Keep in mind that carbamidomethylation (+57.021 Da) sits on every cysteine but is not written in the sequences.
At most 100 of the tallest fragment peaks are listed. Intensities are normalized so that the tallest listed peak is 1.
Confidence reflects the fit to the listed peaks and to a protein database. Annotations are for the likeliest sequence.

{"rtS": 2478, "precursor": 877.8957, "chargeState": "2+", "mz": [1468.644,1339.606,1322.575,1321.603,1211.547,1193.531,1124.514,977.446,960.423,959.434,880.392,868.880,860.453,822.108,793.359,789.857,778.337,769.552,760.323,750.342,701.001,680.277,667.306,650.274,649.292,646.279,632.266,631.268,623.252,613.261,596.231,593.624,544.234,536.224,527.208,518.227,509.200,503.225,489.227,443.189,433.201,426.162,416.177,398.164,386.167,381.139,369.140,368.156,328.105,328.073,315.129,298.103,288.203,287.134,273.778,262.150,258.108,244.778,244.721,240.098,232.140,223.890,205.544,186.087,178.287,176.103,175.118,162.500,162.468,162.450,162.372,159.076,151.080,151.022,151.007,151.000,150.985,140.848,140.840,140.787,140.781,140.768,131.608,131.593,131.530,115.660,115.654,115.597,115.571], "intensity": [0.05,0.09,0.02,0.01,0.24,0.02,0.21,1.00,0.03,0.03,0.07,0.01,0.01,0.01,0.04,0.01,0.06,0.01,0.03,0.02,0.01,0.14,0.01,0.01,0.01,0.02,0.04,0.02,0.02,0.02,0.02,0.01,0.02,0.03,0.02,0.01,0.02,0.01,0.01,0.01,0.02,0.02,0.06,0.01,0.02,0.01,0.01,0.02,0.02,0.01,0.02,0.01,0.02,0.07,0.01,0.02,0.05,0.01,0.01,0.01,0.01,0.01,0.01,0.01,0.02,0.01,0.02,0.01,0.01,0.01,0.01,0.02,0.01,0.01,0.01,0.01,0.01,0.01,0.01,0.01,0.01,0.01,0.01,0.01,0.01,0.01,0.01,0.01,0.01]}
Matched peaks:
  175.118 y1 +R
  262.150 y2 +S
  536.224 y4 +CN
  623.252 y5 +S
  680.277 y6 +G
  793.359 y7 +L
  880.392 y8 +S
  977.446 y9 +P
  489.227 y9++
  1124.514 y10 +F
  1211.547 y11 +S
  1339.606 y12 +Q
  1468.644 y13 +E
  159.076 b2 +TG
  287.134 b3 +Q
  416.177 b4 +E
  544.234 b5 +Q
  631.268 b6 +S
  778.337 b7 +F
  959.434 y9-H2O
  960.423 y9-NH3
  1193.531 y11-H2O
  1321.603 y12-H2O
  1322.575 y12-NH3
  789.857 y14-H2O++
  398.164 b4-H2O
  527.208 b5-NH3
  613.261 b6-H2O
  760.323 b7-H2O
  750.342 a7
  868.880 p-H2O++
  186.087 int(GQ)
  240.098 int(QE-H2O)
  258.108 int(QE)
  315.129 int(GQE)
  368.156 int(QEQ-H2O)
  386.167 int(QEQ)
  443.189 int(GQEQ)
Candidates: {"TGQEQSFPSLGSCNSR": "99%"}
Modifications: only the fixed ones; Elemental formula: C70H111N23O28S; Backbone bonds with an ion: 13 of 15; Source protein: tRNA (32-2'-O)-methyltransferase regulator THADA (THADA, Q6YHU6); Species: Homo sapiens; Measured neutral mass: 1753.777 Da; Residues whose order the peaks leave open: T1-G2, C13-N14

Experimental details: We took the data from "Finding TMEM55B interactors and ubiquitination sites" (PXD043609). The sample under study is from Homo sapiens. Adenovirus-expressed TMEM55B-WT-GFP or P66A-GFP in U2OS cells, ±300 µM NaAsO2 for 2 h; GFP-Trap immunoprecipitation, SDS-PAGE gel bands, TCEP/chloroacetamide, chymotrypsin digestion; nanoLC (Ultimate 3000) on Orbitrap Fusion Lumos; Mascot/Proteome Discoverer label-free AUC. Conditions of this sample: strain: U2OS; material: cells; genotype: overexpression of TMEM55B-GFP; extract: GFP immunoprecipitation, gel bands. The instrument in this experiment was Orbitrap Fusion Lumos; ions were fragmented by HCD.